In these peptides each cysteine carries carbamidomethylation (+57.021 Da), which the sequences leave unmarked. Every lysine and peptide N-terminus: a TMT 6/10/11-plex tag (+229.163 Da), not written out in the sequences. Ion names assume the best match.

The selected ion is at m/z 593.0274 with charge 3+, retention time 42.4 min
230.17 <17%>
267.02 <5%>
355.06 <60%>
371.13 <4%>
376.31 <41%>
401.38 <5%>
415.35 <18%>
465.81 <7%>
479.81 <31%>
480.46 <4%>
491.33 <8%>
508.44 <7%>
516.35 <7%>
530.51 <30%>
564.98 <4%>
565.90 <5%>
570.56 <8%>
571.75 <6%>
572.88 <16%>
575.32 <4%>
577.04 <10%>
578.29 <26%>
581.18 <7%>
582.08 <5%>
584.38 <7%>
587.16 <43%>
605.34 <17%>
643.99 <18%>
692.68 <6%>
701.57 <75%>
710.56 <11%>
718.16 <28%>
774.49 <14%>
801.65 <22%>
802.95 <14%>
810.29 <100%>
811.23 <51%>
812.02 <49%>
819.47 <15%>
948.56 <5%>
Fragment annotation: {"y1": 376.31, "y5-18^2": 401.38, "b3^2": 415.35, "y6-18^2": 465.81, "b4^2": 479.81, "y2": 491.33, "b5^2": 530.51, "y3": 605.34, "b7^2": 643.99, "b8^2": 701.57, "y8^2": 718.16, "a3": 801.65, "y5": 819.47, "y6": 948.56}
Peptide call: IKEETLNDK
How sure: very strong, 99%
Runners-up: nothing close
Formula: C70[13C]12H140N15[15N]3O24
Theoretical neutral mass: 1776.0601 Da
Precursor error: +0.1 ppm
Cleavages seen: 7 of 8
From protein: Polyprenol dehydrogenase (DHRSX, Q8N5I4)
Neutral mass: 1776.060 Da
Residues whose order the peaks leave open: K2-E3

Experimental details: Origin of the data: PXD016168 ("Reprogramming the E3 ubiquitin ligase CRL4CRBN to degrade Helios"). organism=Homo sapiens. Experimental condition: run type: fraction series; strain: Jurkat; material: cells; health: T-cell acute lymphoblastic leukemia cell line; time: 4 hours; tmt channels: vehicle (DMSO) x3, ALV1 1 µM, ALV2 1 µM; fraction: 6. Proteins were subjected to digestion with trypsin. Precursors were fragmented using CID; instrument: Orbitrap Fusion Lumos. Fragment tolerance: 0.5 m/z.